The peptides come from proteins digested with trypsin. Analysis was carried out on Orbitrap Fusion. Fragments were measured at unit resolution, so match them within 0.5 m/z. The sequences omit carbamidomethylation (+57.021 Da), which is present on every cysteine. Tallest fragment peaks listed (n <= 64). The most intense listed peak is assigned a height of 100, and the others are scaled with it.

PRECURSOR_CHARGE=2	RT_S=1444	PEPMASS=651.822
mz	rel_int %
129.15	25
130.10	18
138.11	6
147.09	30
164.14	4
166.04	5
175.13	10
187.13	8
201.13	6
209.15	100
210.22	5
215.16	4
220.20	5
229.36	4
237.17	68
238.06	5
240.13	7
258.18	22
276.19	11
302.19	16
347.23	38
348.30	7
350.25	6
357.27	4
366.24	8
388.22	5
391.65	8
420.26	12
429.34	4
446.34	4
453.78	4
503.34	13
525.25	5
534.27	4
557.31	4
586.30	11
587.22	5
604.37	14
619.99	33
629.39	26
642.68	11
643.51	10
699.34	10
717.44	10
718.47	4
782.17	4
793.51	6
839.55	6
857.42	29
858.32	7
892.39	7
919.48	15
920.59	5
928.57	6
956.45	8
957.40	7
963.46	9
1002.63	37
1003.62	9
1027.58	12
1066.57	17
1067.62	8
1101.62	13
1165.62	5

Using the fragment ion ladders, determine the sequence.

The precursor's neutral mass is 1301.629 Da, given m/z 651.822 and charge 2+.

Stepping through the y ions from the C-terminus, beginning from water plus a proton (19.018):
y1 147.09: +128.07 = K/Q
y2 276.19: +129.10 = E
y3 347.23: +71.04 = A
y4 446.34: +99.11 = V
y5 503.34: +57.00 = G
y6 604.37: +101.03 = T
y7 717.44: +113.07 = L/I
y9 919.48: +202.04 = possibly A + M, or D + S, or T + T (order not shown)
y10 1066.57: +147.09 = perhaps F, or M(+15.99)
y11 1165.62: +99.05 = V
Subtracting the last y ion from MH+: 137.02 = H

From a start of one proton (1.007), the b ions read from the N-terminal end:
b2 237.17: +236.16 = possibly H + V (order not shown)
b(n) 586.30: +349.13 = possibly W + Y (order not shown)
b(n) 699.34: +113.04 = L/I
b(n) 857.42: +158.08 = possibly A + S, or G + T (order not shown)
b(n) 956.45: +99.03 = V
b(n) 1027.58: +71.13 = A
From the last b ion up to MH+ less water: 257.05 = possibly A + W, or C(+57.02) + P, or E + K/Q, or R + T (order not shown)

Together the steps give HV(147.09 Da)(202.04 Da)LTGVAE(K/Q), with each open stretch written as its mass. Any L could be I.

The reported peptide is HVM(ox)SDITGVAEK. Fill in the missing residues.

M(ox) accounts for the 147.09 gap (calc. 147.035).
SD accounts for the 202.04 gap (calc. 202.059).
Calculated mass 1301.629 Da; observed 1301.629 Da.

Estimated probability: 99%
Peak annotations:
  209.15 a2
  237.17 b2
  347.23 y3
  147.09 y1
  857.42 b8
  129.15 y1-H2O
  258.18 y2-H2O
  1066.57 y10
  919.48 y9
  604.37 y6
  503.34 y5
  1027.58 b10
  276.19 y2
  586.30 b5
  642.68 precursor-H2O++
  717.44 y7
  699.34 b6
  956.45 b9
  366.24 b3-H2O
  1067.62 y10 13C
  858.32 b8 13C
  839.55 b8-H2O
  928.57 a9
  1165.62 y11
  587.22 b5 13C
  920.59 y9 13C
  446.34 y4
  718.47 y7 13C